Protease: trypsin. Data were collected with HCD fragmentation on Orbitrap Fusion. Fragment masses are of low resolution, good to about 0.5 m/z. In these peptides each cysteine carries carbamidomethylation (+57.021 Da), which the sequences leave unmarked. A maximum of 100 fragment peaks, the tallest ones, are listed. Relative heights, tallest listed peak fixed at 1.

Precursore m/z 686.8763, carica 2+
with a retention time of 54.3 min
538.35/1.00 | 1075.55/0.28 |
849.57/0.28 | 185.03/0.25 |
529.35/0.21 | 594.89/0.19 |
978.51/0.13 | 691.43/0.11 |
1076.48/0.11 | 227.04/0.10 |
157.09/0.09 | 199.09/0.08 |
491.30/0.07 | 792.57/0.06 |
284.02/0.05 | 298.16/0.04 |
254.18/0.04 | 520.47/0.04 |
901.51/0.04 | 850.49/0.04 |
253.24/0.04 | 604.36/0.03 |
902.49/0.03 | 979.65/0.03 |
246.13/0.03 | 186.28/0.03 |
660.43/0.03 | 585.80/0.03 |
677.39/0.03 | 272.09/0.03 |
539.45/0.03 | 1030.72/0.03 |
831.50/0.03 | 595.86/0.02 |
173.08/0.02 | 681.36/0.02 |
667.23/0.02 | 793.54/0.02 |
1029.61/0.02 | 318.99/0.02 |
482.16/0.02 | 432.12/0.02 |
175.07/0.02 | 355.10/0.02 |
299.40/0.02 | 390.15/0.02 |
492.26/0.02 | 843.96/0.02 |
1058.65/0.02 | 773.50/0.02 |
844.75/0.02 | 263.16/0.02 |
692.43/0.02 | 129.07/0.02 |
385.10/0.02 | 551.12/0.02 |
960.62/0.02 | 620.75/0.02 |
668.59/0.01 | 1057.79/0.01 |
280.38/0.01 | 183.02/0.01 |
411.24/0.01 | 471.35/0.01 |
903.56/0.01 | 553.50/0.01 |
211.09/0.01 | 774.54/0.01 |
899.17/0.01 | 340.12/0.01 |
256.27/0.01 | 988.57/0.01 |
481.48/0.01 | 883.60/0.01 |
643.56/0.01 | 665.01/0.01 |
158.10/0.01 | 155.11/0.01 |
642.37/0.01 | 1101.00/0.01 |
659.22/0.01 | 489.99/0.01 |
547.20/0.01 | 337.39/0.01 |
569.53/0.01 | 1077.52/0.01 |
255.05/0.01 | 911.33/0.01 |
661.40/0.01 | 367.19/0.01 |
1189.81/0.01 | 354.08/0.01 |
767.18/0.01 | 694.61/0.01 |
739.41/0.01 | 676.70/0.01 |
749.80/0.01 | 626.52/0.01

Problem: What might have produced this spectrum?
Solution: ALLPEGTSLTASGR
Confidence in the match: near certain, 99%

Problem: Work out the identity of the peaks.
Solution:
y11²⁺	538.35
y11	1075.55
y9	849.57
b2	185.03
y11-H2O²⁺	529.35
y12²⁺	594.89
y10	978.51
y7	691.43
y11 13C	1076.48
y1-H2O or a2	157.09
y5	491.30
y8	792.57
b3	298.16
y9 13C	850.49
y6	604.36
y10 13C	979.65
y12-H2O²⁺	585.80
y9-H2O	831.50
y8 13C	793.54
y5 13C	492.26
y7 13C	692.43